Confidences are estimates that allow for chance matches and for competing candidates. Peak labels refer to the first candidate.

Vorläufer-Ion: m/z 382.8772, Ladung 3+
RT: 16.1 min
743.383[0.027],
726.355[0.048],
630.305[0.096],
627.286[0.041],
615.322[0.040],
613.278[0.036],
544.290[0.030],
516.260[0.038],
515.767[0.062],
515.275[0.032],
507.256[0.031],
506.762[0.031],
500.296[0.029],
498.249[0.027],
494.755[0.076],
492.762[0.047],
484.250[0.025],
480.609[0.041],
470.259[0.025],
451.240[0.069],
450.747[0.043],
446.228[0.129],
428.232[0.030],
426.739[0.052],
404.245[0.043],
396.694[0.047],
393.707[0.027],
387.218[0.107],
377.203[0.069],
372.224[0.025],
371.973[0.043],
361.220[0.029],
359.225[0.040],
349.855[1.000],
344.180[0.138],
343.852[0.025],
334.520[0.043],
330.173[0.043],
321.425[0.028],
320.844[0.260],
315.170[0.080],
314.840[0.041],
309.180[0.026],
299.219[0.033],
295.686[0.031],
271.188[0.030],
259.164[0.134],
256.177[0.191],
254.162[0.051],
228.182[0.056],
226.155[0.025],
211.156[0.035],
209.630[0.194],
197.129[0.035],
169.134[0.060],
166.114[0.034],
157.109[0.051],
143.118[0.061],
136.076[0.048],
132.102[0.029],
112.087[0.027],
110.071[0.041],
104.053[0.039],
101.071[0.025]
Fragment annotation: 256.177: b2; 259.164: y4 2+; 446.228: y7 2+; 387.218: b3; 630.305: b5; 377.203: p-NH3 3+; 228.182: a2; 615.322: y5-NH3; 359.225: a3; 104.053: M immonium; 613.278: b5-NH3; 515.275: b4; 506.762: b8-NH3 2+; 361.220: y3; 500.296: y4-NH3; 393.707: b6 2+; 112.087: R-NH3 immonium; 498.249: b4-NH3; 743.383: y6-NH3; 101.071: Q immonium
Candidates, best first:
1) RVMQDRRSV - 99%
Calculated mass: 1145.6088 Da; Explained intensity: 27%; Bonds covered: 5 of 8; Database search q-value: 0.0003; From protein: FERM domain-containing protein 6 (FRMD6, Q96NE9); Protein positions: 10-18; Neutral mass: 1145.610 Da; Order taken from the database: R1-V2, R7-V9

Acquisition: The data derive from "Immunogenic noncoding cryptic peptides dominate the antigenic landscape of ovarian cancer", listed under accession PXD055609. The material is from Homo sapiens. The study asks whether HLA class I presents immunogenic cryptic peptides from noncoding genomic regions in ovarian cancer. HLA-I immunopeptidomics combined with RNA sequencing was applied to five metastatic ovarian tumors, and prioritized cryptic peptides were tested for stimulation of autologous CD8+ T cells. Conditions of this sample: clinical group: metastatic ovarian cancer; extract: HLA class I immunopeptidome. No digest: the peptides were measured without adding a protease. Instrument: Orbitrap Eclipse; fragmentation: HCD.